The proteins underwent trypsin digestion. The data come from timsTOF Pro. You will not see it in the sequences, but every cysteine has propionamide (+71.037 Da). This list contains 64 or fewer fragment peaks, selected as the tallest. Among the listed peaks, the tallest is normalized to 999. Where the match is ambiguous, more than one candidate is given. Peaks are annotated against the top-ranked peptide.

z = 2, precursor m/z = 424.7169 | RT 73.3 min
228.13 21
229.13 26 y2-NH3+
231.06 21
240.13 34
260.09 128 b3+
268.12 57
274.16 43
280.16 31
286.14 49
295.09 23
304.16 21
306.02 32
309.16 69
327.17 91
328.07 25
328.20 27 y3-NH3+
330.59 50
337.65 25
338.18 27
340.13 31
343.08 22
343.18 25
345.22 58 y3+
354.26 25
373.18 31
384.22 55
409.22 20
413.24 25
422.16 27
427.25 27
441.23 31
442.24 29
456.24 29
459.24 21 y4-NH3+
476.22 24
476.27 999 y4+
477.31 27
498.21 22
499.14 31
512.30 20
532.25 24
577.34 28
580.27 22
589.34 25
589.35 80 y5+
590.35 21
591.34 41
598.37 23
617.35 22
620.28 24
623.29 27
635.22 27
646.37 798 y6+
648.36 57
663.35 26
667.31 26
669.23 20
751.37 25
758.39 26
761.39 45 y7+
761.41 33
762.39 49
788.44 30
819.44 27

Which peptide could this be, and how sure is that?
SDGIMVAR, 99%

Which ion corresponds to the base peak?
Ion: y4+. m/z: 476.27. Corresponds to the last 4 residues (MVAR), charge 1+.

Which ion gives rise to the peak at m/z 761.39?
That's y7+ at m/z 761.39, in other words the last 7 residues (DGIMVAR), charge 1+.